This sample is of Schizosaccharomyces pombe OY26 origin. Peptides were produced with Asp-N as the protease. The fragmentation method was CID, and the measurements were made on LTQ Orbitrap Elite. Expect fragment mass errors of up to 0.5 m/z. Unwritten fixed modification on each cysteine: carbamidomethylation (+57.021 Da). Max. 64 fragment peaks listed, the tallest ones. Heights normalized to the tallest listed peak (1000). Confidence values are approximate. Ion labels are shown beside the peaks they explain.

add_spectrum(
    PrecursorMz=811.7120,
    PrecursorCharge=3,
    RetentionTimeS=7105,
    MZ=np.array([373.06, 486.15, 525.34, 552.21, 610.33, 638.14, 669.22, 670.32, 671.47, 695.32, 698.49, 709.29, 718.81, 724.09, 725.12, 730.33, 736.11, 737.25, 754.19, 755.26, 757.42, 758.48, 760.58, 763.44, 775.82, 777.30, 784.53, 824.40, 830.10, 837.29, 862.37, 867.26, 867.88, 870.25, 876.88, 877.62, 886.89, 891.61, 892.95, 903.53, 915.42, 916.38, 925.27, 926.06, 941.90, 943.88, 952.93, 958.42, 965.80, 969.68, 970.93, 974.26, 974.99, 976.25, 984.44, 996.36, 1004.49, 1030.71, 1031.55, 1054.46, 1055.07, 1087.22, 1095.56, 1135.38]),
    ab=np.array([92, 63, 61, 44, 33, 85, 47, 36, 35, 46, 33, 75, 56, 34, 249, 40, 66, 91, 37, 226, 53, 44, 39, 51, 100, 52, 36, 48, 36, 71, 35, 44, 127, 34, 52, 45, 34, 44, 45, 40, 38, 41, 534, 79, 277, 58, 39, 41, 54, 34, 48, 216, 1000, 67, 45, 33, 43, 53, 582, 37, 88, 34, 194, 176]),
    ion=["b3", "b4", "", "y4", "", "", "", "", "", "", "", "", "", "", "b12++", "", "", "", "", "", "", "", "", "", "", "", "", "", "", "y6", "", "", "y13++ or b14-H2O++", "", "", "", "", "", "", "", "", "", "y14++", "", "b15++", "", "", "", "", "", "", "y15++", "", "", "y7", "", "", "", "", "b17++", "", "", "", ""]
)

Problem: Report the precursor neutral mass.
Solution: Take the m/z, subtract 1.00728, multiply what remains by 3, and you get 2432.114 Da.

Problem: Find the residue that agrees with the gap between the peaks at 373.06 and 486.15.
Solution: A difference of 113.09 is observed; it matches leucine or isoleucine (L/I), residue mass 113.08.

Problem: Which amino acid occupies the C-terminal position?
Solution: Residue: phenylalanine (F).

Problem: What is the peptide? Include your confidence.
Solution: DEQIVDSMVYRLFREPECF (99%)

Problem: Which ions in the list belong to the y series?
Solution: y4, y6, y7, y14 and y15.